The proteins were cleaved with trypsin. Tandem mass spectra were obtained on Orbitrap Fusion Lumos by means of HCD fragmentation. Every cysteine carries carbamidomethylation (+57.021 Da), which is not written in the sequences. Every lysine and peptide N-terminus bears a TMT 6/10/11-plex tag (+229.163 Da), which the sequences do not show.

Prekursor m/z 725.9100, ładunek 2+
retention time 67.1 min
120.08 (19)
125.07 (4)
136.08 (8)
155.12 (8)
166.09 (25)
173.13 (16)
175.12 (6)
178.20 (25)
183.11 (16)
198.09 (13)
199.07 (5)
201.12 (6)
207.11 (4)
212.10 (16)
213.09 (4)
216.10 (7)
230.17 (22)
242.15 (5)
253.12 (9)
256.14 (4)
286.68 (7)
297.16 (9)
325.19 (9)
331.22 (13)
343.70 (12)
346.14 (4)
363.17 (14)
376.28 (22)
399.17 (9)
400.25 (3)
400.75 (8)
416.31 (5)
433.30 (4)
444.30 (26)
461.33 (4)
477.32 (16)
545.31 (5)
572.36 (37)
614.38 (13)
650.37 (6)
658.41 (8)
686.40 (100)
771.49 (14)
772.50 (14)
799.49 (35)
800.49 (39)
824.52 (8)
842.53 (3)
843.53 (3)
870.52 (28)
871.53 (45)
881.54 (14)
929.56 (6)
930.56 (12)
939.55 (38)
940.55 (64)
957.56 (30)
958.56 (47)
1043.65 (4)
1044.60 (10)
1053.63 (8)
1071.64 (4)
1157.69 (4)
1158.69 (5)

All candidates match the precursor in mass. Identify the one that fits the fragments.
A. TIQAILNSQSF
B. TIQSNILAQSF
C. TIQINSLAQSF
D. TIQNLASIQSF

Answer: D
Matched b and y ions: 5 for A, 5 for B, 6 for C and 9 for D.

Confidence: firm
Ions assigned: immonium F 120.08, y1 166.09, int. SI-CO 173.13, int. SI-H2O 183.11, int. QS-H2O 198.09, int. SI 201.12, int. QS 216.10, tag ion 230.17, int. IQ 242.15, y2 253.12, b1 331.22, y3-H2O 363.17, a2 416.31, b2 444.30, b3 572.36, a4 658.41, b4 686.40, a5 771.49, a5 M+1 772.50, b5 799.49, a6 842.53, a6 M+1 843.53, b6 870.52, a7 929.56, b7-H2O 939.55, b7 957.56